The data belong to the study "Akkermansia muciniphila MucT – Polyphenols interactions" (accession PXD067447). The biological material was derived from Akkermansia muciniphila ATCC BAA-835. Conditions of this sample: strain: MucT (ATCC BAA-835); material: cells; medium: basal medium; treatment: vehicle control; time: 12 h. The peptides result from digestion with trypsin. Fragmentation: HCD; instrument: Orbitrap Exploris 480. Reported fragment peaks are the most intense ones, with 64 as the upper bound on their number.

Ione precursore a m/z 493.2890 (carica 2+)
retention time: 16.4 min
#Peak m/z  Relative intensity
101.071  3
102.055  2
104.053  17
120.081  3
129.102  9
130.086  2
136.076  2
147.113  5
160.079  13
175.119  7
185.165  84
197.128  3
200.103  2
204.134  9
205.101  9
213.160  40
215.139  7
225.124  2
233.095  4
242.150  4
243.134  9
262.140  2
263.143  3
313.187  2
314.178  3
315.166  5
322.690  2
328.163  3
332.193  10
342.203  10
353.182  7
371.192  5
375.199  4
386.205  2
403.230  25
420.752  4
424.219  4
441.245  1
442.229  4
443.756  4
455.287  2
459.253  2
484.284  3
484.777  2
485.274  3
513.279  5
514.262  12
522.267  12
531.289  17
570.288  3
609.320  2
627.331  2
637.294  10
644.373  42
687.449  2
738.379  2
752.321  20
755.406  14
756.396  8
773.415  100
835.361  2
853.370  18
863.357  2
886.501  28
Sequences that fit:
1. VLELQAQGK	99%
Modifications: none; Theoretical neutral mass: 984.5604 Da; Mass error: +3.1 ppm; Share of listed intensity explained: 75%; Cleavages seen: 8 of 8; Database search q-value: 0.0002; Species: Akkermansia muciniphila; Order not fixed by the main ion series: none
Annotation:
147.113: y1 +K
204.134: y2 +G
332.193: y3 +Q
403.230: y4 +A
531.289: y5 +Q
644.373: y6 +L
322.690: y6++
773.415: y7 +E
886.501: y8 +L
443.756: y8++
213.160: b2 +VL
342.203: b3 +E
455.287: b4 +L
129.102: y1-H2O
130.086: y1-NH3
315.166: y3-NH3
386.205: y4-NH3
514.262: y5-NH3
314.178: y6-NH3++
755.406: y7-H2O
756.396: y7-NH3
185.165: a2
484.284: parent-H2O++
484.777: parent-NH3++
200.103: int QA
215.139: int LE-CO
225.124: int LE-H2O
242.150: int LQ
243.134: int LE
313.187: int LQA
328.163: int QAQ
353.182: int ELQ-H2O
371.192: int ELQ
441.245: int LQAQ
442.229: int ELQA
101.071: immonium Q
102.055: immonium E
Likely co-fragmented peptide: MTDDFAER, charge 2, m/z 492.71; its peaks: y1 175.119, b2 233.095, y3 375.199, y4 522.267, y5 637.294, y6 752.321, y7 853.370